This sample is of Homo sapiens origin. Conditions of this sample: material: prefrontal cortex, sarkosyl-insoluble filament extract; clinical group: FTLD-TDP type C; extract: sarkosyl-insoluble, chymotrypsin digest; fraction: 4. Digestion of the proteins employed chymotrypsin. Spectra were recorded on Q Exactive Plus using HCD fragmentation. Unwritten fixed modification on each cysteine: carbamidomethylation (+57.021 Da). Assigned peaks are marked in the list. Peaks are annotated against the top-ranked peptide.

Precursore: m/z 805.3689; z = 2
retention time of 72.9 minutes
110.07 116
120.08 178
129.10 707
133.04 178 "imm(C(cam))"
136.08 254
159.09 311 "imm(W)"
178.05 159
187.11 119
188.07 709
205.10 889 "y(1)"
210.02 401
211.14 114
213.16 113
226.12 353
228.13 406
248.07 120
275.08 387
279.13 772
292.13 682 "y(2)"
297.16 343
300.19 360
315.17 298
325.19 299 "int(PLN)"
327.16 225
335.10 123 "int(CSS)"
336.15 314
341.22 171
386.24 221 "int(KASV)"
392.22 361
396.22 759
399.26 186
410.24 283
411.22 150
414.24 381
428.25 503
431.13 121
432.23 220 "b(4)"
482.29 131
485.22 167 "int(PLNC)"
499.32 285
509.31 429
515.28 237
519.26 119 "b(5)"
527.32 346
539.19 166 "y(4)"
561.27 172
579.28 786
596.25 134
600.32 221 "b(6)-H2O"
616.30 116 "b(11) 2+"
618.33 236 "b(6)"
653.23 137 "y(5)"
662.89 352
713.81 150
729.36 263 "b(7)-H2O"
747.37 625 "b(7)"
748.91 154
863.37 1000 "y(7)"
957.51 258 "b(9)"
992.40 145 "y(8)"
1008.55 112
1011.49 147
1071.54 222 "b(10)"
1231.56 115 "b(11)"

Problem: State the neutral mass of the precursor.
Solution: 1608.723 Da. Working: subtract the proton mass 1.00728 from the m/z, then multiply by 2.

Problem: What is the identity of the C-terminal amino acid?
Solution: Tryptophan, symbol W.

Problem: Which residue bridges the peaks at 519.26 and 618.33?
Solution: A difference of 99.07 is observed; it matches valine (V), residue mass 99.07.

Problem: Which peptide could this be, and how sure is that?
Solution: MTKASVEPLNCSSW
Match confidence: 99%

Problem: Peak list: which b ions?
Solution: b4, b5, b6, b7, b9, b10 and b11.